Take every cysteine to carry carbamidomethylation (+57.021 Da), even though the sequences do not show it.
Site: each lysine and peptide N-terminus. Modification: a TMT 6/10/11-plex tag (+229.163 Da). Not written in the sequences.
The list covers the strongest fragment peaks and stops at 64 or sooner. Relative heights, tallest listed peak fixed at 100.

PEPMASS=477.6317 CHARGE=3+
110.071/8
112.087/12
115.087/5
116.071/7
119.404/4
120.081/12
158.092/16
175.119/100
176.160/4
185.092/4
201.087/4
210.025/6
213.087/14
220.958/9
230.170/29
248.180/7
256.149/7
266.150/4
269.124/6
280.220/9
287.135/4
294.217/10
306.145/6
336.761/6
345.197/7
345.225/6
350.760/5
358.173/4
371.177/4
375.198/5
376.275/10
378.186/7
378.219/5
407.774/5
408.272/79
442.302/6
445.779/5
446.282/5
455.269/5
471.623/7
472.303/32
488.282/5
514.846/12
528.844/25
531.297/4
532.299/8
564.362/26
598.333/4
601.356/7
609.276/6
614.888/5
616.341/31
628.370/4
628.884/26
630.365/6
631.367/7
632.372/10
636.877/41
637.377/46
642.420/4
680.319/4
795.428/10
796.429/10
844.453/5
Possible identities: {"KLDQIAER": "confident"}
PTMs: only the fixed ones
Precursor error: +5.2 ppm
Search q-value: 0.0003
Observed mass: 1429.873 Da
Matched peaks: y1+ at 175.12; y3+ at 375.20; y4+ at 488.28; y5+ at 616.34; y7+ at 844.45; b1++ at 294.22; b2++ at 350.76; b3++ at 408.27; b4++ at 472.30; b5++ at 528.84; b6++ at 564.36; b7++ at 628.88; y1-NH3+ at 158.09; y2-NH3+ at 287.14; y3-NH3+ at 358.17; y5-H2O+ at 598.33; precursor-H2O+++ at 471.62; internal AE at 201.09; Imm-R-NH3 at 112.09; tag ion at 230.17

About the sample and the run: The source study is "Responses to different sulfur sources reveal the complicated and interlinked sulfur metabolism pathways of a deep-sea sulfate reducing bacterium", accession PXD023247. The sample material stems from Oceanidesulfovibrio marinus. Recorded for this sample: run type: fraction series; strain: CS1; material: cells. Peptides were generated by digestion with trypsin. These are HCD spectra acquired on Q Exactive Plus.